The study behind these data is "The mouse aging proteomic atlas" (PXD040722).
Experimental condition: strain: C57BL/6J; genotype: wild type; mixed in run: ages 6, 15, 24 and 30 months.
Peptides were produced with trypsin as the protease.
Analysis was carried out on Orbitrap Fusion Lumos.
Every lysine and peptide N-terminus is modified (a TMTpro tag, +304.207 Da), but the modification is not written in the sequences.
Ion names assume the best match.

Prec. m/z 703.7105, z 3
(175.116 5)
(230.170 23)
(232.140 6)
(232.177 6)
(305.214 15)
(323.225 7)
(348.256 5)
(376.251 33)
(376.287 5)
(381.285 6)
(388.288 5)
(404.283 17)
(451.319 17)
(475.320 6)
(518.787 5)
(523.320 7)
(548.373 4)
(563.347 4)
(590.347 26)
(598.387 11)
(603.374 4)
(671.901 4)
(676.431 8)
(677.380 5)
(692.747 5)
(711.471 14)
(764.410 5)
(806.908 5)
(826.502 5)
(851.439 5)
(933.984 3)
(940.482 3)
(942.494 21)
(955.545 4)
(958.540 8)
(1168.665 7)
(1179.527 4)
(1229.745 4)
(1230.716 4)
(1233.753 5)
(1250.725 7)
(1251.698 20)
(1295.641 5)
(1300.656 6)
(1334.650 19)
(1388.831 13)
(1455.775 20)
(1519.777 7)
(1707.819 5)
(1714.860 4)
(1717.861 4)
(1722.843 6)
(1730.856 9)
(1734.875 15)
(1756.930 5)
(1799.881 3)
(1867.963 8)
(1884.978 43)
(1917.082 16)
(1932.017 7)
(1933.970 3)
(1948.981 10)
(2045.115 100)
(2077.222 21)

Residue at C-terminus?
Lysine, symbol K.

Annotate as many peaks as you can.
ion	m/z
y1	451.319
y2	598.387
y3	711.471
y4	826.502
y5	955.545
y10	1519.777
b1	376.251
b2	475.320
b3	590.347
b4	677.380
b5	764.410
b6	851.439
y10-CH4SO	1455.775
b10-CH4SO	1334.650
a1	348.256
whole tag	305.214

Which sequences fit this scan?
AVDSSSM[+15.9949]REDLFK (confidence 0.99)

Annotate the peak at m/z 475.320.
The identity of the m/z 475.320 peak is b2: the first 2 residues (AV), charge 1+.

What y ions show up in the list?
y1, y2, y3, y4, y5 and y10.

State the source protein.
Transcription elongation regulator 1 (Tcerg1, Q8CGF7), residues 831 to 843.